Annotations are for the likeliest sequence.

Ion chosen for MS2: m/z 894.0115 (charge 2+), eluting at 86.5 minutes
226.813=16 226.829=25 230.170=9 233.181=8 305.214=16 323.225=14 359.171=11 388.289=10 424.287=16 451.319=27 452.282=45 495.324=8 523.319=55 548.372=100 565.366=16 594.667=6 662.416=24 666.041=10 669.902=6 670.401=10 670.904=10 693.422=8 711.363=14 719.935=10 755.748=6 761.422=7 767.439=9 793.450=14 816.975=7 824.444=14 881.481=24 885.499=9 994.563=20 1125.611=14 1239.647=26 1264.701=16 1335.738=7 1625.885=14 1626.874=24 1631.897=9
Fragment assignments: whole tag = 305.214 | internal-PFN = 359.171 | a1 = 424.287 | y1 = 451.319 | b1 = 452.282 | a2 = 495.324 | b2 = 523.319 | y2 = 548.372 | y3 = 662.416 | b4 = 767.439 | y4 = 793.450 | b5 = 881.481 | parent-NH3^2 = 885.499 | b6 = 994.563 | b7 = 1125.611 | b8 = 1239.647 | y8 = 1264.701 | y9 = 1335.738
Candidate sequences:
#1 (tmtpro)-FAPFNLMNPK(tmtpro) [0.99]
Modified residues: a TMTpro tag on the N-terminus and a TMTpro tag on K10; Monoisotopic mass: 1786.0097 Da; Bonds covered: 8 of 9; Taxon: Bdellovibrio bacteriovorus; Observed mass: 1786.008 Da

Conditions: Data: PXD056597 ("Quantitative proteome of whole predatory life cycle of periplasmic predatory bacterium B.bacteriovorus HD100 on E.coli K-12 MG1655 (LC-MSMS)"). The material is from Bdellovibrio bacteriovorus HD100. Conditions of this sample: strain: HD100 and K-12 MG1655; material: cell pellet; genotype: wild type; medium: Ca/HEPES buffer. Digestion enzyme: trypsin. The mass spectrometer was Orbitrap Fusion Lumos.